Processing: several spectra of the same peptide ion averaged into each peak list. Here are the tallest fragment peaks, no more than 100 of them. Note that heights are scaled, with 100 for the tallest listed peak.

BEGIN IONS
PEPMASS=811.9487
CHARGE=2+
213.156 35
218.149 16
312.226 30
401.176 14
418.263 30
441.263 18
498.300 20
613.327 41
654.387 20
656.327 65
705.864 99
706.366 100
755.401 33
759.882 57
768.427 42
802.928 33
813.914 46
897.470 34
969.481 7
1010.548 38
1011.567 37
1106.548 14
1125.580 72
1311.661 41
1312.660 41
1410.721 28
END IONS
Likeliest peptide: IVVWDLENHVSIAK (99%)
Elemental formula: C75H119N19O21
Stretches of unproven order: S11-I12, A13-K14
Fragment ions:
213.156 b2
218.149 y2
312.226 b3
401.176 int(VWD)
418.263 y4
498.300 b4
613.327 b5
654.387 y6
656.327 y11++
705.864 y12++
706.366 y12++ M+1
755.401 y13++
768.427 y7
802.928 p-H2O++
897.470 y8
969.481 b8
1010.548 y9
1011.567 y9 M+1
1106.548 b9
1125.580 y10
1311.661 y11
1312.660 y11 M+1
1410.721 y12

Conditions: Taxon: Zea mays. Fragmented by CID.